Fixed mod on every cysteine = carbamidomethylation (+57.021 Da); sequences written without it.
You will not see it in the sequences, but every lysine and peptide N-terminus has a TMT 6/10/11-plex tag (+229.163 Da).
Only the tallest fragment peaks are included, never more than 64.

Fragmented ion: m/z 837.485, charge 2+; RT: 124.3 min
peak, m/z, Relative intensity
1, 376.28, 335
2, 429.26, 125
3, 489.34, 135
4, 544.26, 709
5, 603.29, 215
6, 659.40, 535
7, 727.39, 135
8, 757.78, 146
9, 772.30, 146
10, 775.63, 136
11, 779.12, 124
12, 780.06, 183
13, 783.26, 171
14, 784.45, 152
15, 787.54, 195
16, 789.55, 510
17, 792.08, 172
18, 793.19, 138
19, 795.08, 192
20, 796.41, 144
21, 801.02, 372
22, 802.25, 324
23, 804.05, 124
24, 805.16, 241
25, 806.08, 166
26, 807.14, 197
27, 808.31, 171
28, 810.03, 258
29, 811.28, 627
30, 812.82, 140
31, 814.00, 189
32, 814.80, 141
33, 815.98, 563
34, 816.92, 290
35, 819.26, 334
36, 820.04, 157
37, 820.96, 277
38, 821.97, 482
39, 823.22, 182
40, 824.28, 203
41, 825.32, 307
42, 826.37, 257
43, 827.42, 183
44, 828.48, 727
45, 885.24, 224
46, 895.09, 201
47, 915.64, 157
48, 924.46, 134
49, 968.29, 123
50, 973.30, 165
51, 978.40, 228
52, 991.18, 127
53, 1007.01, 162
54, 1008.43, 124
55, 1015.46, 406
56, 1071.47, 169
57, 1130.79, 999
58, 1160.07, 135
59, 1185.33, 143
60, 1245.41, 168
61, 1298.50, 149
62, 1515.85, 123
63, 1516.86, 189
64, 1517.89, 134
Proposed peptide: AQN[+0.9840]DLIWNIK
Probability correct: 99%
Elemental formula: C71[13C]8H126N16[15N]2O21
Calculated monoisotopic mass: 1672.9554 Da
Protein: Poly [ADP-ribose] polymerase 1 (PARP1, P09874)
Species: Homo sapiens
Observed mass: 1672.955 Da
Order not fixed by the main ion series: A1-Q2
Assigned peaks: 376.28 (y1) | 429.26 (b2) | 489.34 (y2) | 544.26 (b3) | 603.29 (y3) | 659.40 (b4) | 772.30 (b5) | 789.55 (y4) | 828.48 (parent-H2O(2+)) | 1015.46 (y6) | 1071.47 (b7) | 1130.79 (y7) | 1298.50 (b9)

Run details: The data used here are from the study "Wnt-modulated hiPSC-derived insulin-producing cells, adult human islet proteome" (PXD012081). The biological source of the sample is Homo sapiens. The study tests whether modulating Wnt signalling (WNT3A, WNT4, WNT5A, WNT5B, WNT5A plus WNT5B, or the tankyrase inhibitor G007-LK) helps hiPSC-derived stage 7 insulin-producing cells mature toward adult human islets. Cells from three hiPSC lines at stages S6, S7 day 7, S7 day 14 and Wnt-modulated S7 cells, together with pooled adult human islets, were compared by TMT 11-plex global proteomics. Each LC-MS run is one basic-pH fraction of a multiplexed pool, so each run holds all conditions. Sample details: run type: fraction series; material: hiPSC-derived pancreatic endocrine cells and adult pancreatic islets (mixed in TMT pool); extract: basic pH reversed-phase peptide fraction. Proteins were subjected to digestion with trypsin. For these measurements the instrument was Orbitrap Fusion and fragmentation was done by CID. The fragment scans are low resolution (about ±0.5 m/z).